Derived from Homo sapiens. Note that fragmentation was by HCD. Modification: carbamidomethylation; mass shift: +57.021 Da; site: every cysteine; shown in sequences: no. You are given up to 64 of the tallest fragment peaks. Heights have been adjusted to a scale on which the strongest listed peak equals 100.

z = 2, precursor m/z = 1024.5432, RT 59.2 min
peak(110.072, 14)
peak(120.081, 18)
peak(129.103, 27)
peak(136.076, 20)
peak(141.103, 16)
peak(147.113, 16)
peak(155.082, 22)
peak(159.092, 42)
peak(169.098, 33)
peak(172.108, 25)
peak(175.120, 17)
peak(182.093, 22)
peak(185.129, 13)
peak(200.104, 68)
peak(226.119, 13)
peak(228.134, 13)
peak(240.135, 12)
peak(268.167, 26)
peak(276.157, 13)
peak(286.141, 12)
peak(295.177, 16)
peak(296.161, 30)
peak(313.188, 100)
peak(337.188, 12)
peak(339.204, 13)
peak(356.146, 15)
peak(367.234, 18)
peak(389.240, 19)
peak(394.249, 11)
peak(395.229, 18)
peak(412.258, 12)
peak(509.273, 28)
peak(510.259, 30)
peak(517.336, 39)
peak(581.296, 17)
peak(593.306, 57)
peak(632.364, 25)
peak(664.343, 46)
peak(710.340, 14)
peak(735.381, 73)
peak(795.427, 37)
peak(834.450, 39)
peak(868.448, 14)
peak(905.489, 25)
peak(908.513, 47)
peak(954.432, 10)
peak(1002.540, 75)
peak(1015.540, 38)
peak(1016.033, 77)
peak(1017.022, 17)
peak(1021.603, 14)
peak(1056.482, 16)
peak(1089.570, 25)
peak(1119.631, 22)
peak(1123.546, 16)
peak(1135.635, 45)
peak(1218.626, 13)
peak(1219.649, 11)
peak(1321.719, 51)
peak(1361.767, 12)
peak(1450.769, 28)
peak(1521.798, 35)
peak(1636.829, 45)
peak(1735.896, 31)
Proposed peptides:
* QAIVDAEWNILYDKLEK, probability 99%
Chemical formula: C94H146N22O29
Theoretical neutral mass: 2047.0626 Da
Explained intensity: 62%
Backbone bonds with an ion: 15 of 16
Observed mass: 2047.072 Da
Residues the ladder does not order: Q1-A2
Assigned peaks:
peak(110.072, 14) <none>
peak(120.081, 18) <none>
peak(129.103, 27) <y1-H2O>
peak(136.076, 20) <imm Y>
peak(141.103, 16) <none>
peak(147.113, 16) <y1>
peak(155.082, 22) <none>
peak(159.092, 42) <imm W>
peak(169.098, 33) <none>
peak(172.108, 25) <a2>
peak(175.120, 17) <none>
peak(182.093, 22) <b2-H2O>
peak(185.129, 13) <AI internal>
peak(200.104, 68) <b2>
peak(226.119, 13) <none>
peak(228.134, 13) <NI internal>
peak(240.135, 12) <none>
peak(268.167, 26) <none>
peak(276.157, 13) <y2>
peak(286.141, 12) <VDA internal>
peak(295.177, 16) <b3-H2O>
peak(296.161, 30) <b3-NH3>
peak(313.188, 100) <b3>
peak(337.188, 12) <none>
peak(339.204, 13) <none>
peak(356.146, 15) <none>
peak(367.234, 18) <none>
peak(389.240, 19) <y3>
peak(394.249, 11) <b4-H2O>
peak(395.229, 18) <b4-NH3>
peak(412.258, 12) <b4>
peak(509.273, 28) <b5-H2O>
peak(510.259, 30) <b5-NH3>
peak(517.336, 39) <y4>
peak(581.296, 17) <b6-NH3>
peak(593.306, 57) <none>
peak(632.364, 25) <y5>
peak(664.343, 46) <none>
peak(710.340, 14) <b7-NH3>
peak(735.381, 73) <none>
peak(795.427, 37) <y6>
peak(834.450, 39) <none>
peak(868.448, 14) <y14++>
peak(905.489, 25) <none>
peak(908.513, 47) <y7>
peak(954.432, 10) <none>
peak(1002.540, 75) <none>
peak(1015.540, 38) <prec-H2O++>
peak(1016.033, 77) <prec-NH3++>
peak(1017.022, 17) <none>
peak(1021.603, 14) <y8>
peak(1056.482, 16) <none>
peak(1089.570, 25) <none>
peak(1119.631, 22) <none>
peak(1123.546, 16) <b10-NH3>
peak(1135.635, 45) <y9>
peak(1218.626, 13) <none>
peak(1219.649, 11) <none>
peak(1321.719, 51) <y10>
peak(1361.767, 12) <none>
peak(1450.769, 28) <y11>
peak(1521.798, 35) <y12>
peak(1636.829, 45) <y13>
peak(1735.896, 31) <y14>